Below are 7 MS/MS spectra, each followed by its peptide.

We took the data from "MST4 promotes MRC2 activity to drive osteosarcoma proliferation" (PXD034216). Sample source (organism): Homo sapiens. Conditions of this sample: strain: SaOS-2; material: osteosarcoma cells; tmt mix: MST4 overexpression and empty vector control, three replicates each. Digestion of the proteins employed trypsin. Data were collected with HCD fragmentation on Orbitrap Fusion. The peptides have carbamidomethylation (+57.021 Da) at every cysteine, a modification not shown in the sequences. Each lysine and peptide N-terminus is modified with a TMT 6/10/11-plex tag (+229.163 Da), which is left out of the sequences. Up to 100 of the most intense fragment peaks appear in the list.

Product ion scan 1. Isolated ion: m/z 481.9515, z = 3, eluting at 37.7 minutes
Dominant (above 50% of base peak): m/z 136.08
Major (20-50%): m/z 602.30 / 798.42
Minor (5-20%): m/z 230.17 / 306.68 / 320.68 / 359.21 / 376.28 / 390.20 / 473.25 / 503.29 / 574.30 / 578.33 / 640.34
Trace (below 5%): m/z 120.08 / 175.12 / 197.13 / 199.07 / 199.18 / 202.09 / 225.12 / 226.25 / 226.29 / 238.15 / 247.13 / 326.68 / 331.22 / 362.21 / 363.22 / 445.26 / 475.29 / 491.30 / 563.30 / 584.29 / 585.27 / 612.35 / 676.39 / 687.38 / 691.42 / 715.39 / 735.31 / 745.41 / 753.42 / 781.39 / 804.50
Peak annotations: 376.28 y1, 491.30 y2, 578.33 y3, 691.42 y4, 804.50 y5, 390.20 b1, 503.29 b2, 640.34 b3, 320.68 b3^2+, 753.42 b4, 362.21 a1, 475.29 a2, 612.35 a3, 230.17 tag ion
Top hit: CIHLLSDK
Match confidence: firm
Could also be: none close
Chemical formula: C58[13C]8H112N14[15N]2O17S; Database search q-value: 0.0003; Order not fixed by the main ion series: none

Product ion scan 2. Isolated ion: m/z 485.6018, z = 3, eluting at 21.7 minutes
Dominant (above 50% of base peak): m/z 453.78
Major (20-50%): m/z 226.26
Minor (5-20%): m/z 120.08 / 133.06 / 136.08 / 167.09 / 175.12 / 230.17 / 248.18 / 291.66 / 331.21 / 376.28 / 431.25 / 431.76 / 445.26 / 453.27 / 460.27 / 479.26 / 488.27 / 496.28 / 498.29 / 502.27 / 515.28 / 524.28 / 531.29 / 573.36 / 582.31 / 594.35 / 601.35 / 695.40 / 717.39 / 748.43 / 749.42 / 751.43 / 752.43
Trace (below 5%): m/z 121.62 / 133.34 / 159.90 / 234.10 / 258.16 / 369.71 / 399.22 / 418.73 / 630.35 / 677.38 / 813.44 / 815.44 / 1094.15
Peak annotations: 175.12 y1, 331.21 y3, 531.29 y5, 630.35 y6, 717.39 y7, 431.25 b3, 488.27 b4, 601.35 b5, 369.71 b6^2+, 498.29 b9^2+, 418.73 y8-H2O^2+, 582.31 b11-H2O^2+, 460.27 a4, 573.36 a5, 230.17 tag ion
Top hit: SGGGLHSVAEGVR
Match confidence: firm
Could also be: none close
Chemical formula: C58[13C]4H104N19[15N]O20; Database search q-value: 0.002; Order not fixed by the main ion series: S1-G3, G11-V12

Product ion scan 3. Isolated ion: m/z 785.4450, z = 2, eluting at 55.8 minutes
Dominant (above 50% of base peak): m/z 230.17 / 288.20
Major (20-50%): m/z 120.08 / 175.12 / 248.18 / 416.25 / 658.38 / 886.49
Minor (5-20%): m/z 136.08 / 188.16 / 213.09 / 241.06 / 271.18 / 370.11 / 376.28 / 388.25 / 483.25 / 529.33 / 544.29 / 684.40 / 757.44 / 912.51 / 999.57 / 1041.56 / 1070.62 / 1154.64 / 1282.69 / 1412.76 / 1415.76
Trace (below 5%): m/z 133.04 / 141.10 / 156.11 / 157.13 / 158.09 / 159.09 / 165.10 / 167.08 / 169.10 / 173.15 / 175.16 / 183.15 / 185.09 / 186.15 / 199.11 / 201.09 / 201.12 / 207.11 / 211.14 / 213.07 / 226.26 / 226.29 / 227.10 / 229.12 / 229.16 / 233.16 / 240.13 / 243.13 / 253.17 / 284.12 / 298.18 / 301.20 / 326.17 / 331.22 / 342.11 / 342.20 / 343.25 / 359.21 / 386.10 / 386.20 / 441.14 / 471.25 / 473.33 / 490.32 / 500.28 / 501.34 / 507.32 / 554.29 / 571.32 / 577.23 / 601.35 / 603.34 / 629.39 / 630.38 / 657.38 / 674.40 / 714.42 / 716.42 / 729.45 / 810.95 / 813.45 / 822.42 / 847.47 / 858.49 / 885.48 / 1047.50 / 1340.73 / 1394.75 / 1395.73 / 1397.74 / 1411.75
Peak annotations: 175.12 y1, 288.20 y2, 500.28 y4, 571.32 y5, 684.40 y6, 813.45 y7, 912.51 y8, 1041.56 y9, 1154.64 y10, 416.25 b1, 529.33 b2, 658.38 b3, 757.44 b4, 886.49 b5, 999.57 b6, 1070.62 b7, 1282.69 b9, 158.09 y1-NH3, 271.18 y2-NH3, 386.20 y3-NH3, 483.25 y4-NH3, 554.29 y5-NH3, 388.25 a1, 501.34 a2, 630.38 a3, 729.45 a4, 858.49 a5, 141.10 AP-CO internal, 169.10 AP internal, 201.12 EV-CO internal, 229.12 EV internal, 243.13 LE internal, 284.12 APD internal, 326.17 PDI internal, 342.20 LEV internal, 471.25 LEVE internal, 159.09 W immonium, 230.17 tag ion
Top hit: WLEVEIAPDIR
Match confidence: firm
Could also be: none close
Chemical formula: C70[13C]4H117N16[15N]O20; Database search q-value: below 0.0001; Order not fixed by the main ion series: P8-D9

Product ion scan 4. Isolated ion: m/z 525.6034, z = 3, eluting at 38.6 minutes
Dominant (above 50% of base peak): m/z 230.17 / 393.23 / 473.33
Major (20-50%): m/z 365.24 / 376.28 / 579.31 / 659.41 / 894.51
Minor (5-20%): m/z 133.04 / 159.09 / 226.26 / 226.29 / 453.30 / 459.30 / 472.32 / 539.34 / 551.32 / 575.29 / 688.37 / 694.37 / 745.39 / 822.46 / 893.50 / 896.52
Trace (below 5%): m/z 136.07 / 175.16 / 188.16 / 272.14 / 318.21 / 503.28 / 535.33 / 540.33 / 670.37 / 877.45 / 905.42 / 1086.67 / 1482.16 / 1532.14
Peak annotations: 376.28 y1, 539.34 y2, 670.37 y3, 575.29 b3, 688.37 b4, 745.39 b5, 905.42 b6, 133.04 C(cam) immonium, 136.07 Y immonium, 230.17 tag ion
Top hit: TEDLGCMYK
Match confidence: good
Could also be: none close
Chemical formula: C62[13C]8H113N13[15N]2O21S2; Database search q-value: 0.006; Order not fixed by the main ion series: T1-D3

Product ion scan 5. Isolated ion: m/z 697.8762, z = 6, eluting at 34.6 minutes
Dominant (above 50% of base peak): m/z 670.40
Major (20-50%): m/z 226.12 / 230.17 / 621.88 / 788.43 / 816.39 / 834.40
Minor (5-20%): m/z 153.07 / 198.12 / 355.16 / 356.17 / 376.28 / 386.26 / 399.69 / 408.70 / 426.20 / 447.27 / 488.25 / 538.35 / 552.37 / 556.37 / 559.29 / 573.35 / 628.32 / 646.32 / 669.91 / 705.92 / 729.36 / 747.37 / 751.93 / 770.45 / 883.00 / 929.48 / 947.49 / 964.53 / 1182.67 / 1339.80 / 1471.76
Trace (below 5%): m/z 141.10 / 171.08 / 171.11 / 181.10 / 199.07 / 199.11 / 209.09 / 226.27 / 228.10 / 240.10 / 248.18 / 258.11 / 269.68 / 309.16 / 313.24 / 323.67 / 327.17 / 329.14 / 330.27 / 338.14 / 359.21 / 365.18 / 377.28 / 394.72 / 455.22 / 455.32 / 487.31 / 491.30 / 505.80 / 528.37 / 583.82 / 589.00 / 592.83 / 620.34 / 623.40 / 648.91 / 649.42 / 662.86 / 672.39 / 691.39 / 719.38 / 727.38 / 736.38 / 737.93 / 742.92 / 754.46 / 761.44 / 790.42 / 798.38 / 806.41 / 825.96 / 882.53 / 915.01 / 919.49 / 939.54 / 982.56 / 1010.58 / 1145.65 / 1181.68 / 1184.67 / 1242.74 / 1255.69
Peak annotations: 376.28 y1, 491.30 y2, 620.34 y3, 691.39 y4, 788.43 y5, 394.72 y5^2+, 573.35 y6^2+, 1242.74 y7, 621.88 y7^2+, 1339.80 y8, 670.40 y8^2+, 447.27 y8^3+, 705.92 y9^2+, 770.45 y10^2+, 883.00 y12^2+, 589.00 y12^3+, 359.21 b1, 488.25 b2, 559.29 b3, 646.32 b4, 747.37 b5, 834.40 b6, 947.49 b7, 751.93 b10^2+, 915.01 b13^2+, 761.44 y10-H2O^2+, 825.96 y11-NH3^2+, 628.32 b4-H2O, 729.36 b5-H2O, 816.39 b6-H2O, 929.48 b7-H2O, 742.92 b10-H2O^2+, 719.38 a5, 806.41 a6, 919.49 a7, 171.11 PT-CO internal, 181.10 PT-H2O internal, 198.12 PQ-CO internal, 199.11 PT internal, 226.12 PQ internal, 240.10 QE-H2O internal, 258.11 QE internal, 309.16 PTQ-H2O internal, 327.17 PTQ internal, 329.14 QEA internal, 355.16 EPQ internal, 426.20 PQEA internal, 455.22 PTQGA internal, 455.32 KP internal, 538.35 PTK-H2O internal, 552.37 PPK internal, 556.37 PTK internal, 649.42 PPKP internal, 754.46 PTKPT internal, 882.53 PTKPTQ internal, 230.17 tag ion
Top hit: EEASTSLPTKPTQGASSASEPQEAPPKPAEDK
Match confidence: firm
Could also be: none close
Chemical formula: C169[13C]16H301N41[15N]4O63; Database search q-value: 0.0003; Order not fixed by the main ion series: P8-K10, P11-Q13, G14-E20, P21-Q22

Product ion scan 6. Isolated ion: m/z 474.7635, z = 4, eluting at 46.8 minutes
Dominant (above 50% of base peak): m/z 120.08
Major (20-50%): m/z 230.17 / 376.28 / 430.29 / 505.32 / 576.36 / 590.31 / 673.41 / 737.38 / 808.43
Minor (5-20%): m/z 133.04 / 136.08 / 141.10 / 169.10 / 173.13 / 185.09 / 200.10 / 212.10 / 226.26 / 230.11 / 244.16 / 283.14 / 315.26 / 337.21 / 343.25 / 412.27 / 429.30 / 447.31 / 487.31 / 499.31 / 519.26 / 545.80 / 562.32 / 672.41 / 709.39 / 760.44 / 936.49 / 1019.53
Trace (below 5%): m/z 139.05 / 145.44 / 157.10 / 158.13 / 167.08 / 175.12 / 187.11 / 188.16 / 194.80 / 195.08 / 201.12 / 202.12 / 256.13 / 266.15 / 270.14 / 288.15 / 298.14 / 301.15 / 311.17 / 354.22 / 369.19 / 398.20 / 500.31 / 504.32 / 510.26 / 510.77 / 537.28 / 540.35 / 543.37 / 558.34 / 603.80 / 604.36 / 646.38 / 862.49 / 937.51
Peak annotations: 376.28 y1, 505.32 y2, 576.36 y3, 673.41 y4, 337.21 y4^2+, 760.44 y5, 343.25 b1, 430.29 b2, 590.31 b3, 737.38 b4, 808.43 b5, 936.49 b6, 487.31 y2-H2O, 244.16 y2-H2O^2+, 558.34 y3-H2O, 412.27 b2-H2O, 1019.53 b7-H2O, 315.26 a1, 562.32 a3, 709.39 a4, 141.10 PA-CO internal, 157.10 SP-CO internal, 167.08 SP-H2O internal, 169.10 PA internal, 173.13 TV-CO internal, 185.09 SP internal, 187.11 VS internal, 200.10 AQ internal, 201.12 TV internal, 202.12 QT-CO internal, 212.10 QT-H2O internal, 230.11 QT internal, 256.13 SPA internal, 270.14 TVS-H2O internal, 283.14 AQT-H2O internal, 288.15 TVS internal, 298.14 PAE internal, 301.15 AQT internal, 120.08 F immonium, 133.04 C(cam) immonium, 230.17 tag ion
Top hit: LSCFAQTVSPAEK
Match confidence: firm
Could also be: none close
Chemical formula: C78[13C]8H140N18[15N]2O25S; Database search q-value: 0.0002; Order not fixed by the main ion series: T7-V8

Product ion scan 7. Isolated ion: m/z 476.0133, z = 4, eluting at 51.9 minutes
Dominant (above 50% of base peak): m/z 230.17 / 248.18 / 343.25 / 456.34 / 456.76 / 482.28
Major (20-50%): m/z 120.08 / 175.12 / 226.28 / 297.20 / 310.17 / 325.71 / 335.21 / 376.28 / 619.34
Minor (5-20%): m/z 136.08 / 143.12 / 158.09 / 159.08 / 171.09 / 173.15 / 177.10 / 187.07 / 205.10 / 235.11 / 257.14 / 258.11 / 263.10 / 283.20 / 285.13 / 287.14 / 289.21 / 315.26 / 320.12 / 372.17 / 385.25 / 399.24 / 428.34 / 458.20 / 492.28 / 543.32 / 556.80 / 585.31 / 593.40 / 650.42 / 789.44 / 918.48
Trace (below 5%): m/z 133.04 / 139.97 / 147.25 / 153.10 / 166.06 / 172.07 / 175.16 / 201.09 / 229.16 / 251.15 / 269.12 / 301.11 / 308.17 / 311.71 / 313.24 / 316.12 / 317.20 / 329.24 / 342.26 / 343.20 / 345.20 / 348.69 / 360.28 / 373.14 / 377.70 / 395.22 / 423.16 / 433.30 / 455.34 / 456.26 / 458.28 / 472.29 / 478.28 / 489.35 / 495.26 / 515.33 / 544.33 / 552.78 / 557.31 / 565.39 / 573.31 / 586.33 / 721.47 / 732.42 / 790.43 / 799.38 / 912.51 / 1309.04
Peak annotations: 175.12 y1, 789.44 y7, 395.22 y7^2+, 918.48 y8, 573.31 y10^2+, 343.25 b1, 472.29 b2, 492.28 b6^2+, 556.80 b7^2+, 158.09 y1-NH3, 287.14 y2-NH3, 790.43 b12-H2O^2+, 315.26 a1, 120.08 F immonium, 230.17 tag ion
Top hit: LEFHNIETGIITER
Match confidence: good
Could also be: none close
Chemical formula: C82[13C]4H138N21[15N]O26; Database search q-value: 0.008; Order not fixed by the main ion series: F3-H4, N5-I6, T8-E13